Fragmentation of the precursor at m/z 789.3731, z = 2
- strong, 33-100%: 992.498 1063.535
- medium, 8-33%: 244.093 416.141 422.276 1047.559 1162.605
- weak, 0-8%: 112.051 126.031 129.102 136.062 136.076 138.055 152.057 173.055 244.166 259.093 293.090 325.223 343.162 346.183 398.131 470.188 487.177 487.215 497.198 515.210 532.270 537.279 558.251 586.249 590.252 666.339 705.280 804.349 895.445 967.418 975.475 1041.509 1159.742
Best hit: GDDGAVAPQMVQFSR 90%
PTMs: none
Calculated mass: 1576.7304 Da
Error: +0.8 ppm
Matched intensity: 71%
Bonds covered: 6 of 14
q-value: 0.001
Observed mass: 1576.732 Da
Order not shown by the fragments: G1-D2, D3-A5, Q9-V11, Q12-R15
Identified fragments:
173.055 b2
244.093 internal-DGA
343.162 internal-DGAV
398.131 b5-H2O
416.141 b5
487.215 a6
497.198 b6-H2O
515.210 b6
532.270 y9++
537.279 y4
558.251 a7
586.249 b7
895.445 y7
975.475 y8-NH3
992.498 y8
1063.535 y9
1162.605 y10

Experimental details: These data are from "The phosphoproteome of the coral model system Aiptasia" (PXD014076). Derived from Exaiptasia diaphana. Sample details: material: whole anemones; extract: TiO2 phosphopeptide enrichment after high pH fractionation. The digestion used trypsin. Fragments with a clear isotope pattern were recalculated as singly charged ions.